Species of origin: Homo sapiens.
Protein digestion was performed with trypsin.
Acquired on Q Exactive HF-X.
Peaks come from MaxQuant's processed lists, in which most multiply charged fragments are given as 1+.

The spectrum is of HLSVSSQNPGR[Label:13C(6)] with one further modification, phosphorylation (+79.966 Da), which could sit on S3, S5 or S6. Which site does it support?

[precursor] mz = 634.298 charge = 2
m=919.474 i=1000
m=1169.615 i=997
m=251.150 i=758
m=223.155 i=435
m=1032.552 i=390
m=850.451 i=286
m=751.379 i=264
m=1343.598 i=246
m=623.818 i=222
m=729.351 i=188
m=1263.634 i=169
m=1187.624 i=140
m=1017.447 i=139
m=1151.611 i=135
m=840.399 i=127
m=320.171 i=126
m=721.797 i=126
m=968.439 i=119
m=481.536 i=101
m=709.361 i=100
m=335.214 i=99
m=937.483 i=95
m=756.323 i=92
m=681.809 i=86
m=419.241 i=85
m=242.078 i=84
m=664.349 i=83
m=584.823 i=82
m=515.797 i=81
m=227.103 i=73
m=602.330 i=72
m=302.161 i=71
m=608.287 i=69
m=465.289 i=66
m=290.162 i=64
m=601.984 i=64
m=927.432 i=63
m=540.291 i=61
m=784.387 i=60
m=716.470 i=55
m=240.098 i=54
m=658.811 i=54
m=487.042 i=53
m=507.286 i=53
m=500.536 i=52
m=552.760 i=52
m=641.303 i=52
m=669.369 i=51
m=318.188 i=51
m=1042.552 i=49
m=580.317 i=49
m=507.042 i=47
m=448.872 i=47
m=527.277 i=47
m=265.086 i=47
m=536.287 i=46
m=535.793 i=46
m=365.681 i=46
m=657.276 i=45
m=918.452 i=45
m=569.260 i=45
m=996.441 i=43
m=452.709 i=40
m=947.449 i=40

Localization to S3 is in line with y_7 at 751.379 and y_8 at 850.451; localization to S5 is not. Checked against y_6 at 664.349, y_7 at 751.379 and y_8 at 850.451: S3 fits, no fit for S6. The site of modification is S3; the peptide is HLS[Phospho]VSSQNPGR[Label:13C(6)].

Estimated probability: 0.99
Peak labels: 335.214 -> y_3, 664.349 -> y_6, 751.379 -> y_7, 850.451 -> y_8, 1017.447 -> y_9, 251.150 -> b_2, 318.188 -> y_3-NH3, 919.474 -> y_9-H3PO4, 1032.552 -> y_10-H3PO4, 320.171 -> b_3-H3PO4, 419.241 -> b_4-H3PO4, 223.155 -> a_2